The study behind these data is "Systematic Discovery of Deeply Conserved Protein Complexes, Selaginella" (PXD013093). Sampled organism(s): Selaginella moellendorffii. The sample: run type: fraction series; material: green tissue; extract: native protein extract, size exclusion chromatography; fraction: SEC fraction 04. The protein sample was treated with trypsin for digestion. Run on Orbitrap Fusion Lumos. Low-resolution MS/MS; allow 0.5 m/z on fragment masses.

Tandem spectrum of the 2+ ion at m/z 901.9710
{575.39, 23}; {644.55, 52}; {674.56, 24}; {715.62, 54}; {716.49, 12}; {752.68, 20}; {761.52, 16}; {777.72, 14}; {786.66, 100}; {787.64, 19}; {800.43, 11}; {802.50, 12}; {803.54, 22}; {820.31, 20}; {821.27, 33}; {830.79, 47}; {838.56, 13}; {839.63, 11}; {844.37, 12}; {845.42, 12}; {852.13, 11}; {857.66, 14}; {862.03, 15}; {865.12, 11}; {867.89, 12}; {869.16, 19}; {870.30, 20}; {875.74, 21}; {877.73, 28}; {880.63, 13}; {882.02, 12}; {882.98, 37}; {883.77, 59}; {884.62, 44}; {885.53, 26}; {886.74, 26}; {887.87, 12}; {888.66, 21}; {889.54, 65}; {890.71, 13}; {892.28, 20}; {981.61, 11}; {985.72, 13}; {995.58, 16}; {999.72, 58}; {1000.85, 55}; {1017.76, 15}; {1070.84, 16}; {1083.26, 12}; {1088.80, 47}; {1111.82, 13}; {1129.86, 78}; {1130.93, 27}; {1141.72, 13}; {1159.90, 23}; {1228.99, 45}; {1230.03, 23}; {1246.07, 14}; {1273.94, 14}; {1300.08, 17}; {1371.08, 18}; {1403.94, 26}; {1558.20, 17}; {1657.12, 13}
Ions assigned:
575.39: b6+
644.55: y6+
674.56: b7+
715.62: y7+
716.49: y7+ iso1
786.66: y8+
787.64: y8+ iso1
803.54: b8+
999.72: b10-H2O+
1017.76: b10+
1088.80: b11+
1111.82: y11-H2O+
1129.86: y11+
1130.93: y11+ iso1
1141.72: b12-H2O+
1159.90: b12+
1228.99: y12+
1230.03: y12+ iso1
1273.94: b13+
1300.08: y13+
1371.08: y14+
1657.12: b17+
First choice: DGIM[Oxidation]AAVETIAANGNIVK [99%]
Chemical formula: C76H131N21O27S; Error: +1.7 ppm; Share of listed intensity explained: 44%; Bond coverage: 10 of 17